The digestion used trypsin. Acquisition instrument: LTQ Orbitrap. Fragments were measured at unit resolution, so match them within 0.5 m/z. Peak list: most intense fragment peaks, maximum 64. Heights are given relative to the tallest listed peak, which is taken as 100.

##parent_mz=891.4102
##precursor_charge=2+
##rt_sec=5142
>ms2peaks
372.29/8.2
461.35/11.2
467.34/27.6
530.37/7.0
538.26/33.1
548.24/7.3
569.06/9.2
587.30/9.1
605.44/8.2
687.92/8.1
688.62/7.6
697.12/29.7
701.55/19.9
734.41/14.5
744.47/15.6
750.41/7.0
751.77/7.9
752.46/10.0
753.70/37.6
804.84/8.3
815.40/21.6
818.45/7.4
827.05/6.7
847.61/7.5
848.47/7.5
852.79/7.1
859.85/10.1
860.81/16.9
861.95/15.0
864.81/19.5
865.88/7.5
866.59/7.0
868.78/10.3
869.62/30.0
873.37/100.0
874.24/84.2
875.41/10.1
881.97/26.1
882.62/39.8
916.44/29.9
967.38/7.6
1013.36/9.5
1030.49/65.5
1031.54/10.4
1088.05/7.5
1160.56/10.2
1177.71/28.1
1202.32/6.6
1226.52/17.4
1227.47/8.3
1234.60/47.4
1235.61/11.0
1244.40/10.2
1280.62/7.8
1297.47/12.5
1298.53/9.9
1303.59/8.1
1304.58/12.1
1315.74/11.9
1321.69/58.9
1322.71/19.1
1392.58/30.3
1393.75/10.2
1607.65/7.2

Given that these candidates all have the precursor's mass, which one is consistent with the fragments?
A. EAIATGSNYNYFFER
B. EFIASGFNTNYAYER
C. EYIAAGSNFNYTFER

Answer: B, EFIASGFNTNYAYER. b and y ions matched to peaks: 5 for A, 22 for B and 7 for C.

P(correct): 0.99
Assignments: 1030.49 (y8), 1321.69 (y11), 1234.60 (y10), 882.62 (precursor-H2O 2+), 753.70 (y13 2+), 538.26 (y4), 1392.58 (y12), 916.44 (y7), 697.12 (y12 2+), 1177.71 (y9), 467.34 (y3), 815.40 (y6), 701.55 (y5), 1322.71 (y11 isotope), 1226.52 (b11-H2O), 734.41 (b7-H2O), 1304.58 (y11-NH3), 1315.74 (b12), 461.35 (b4), 1235.61 (y10 isotope), 1031.54 (y8 isotope), 1393.75 (y12 isotope), 1160.56 (y9-NH3), 1244.40 (b11), 752.46 (b7), 587.30 (b6-H2O), 1227.47 (b11-H2O isotope), 372.29 (b3-H2O), 605.44 (b6), 1303.59 (y11-H2O), 967.38 (b9), 848.47 (b8-H2O), 548.24 (b5), 1607.65 (b14), 530.37 (b5-H2O), 866.59 (b8), 827.05 (y14 2+)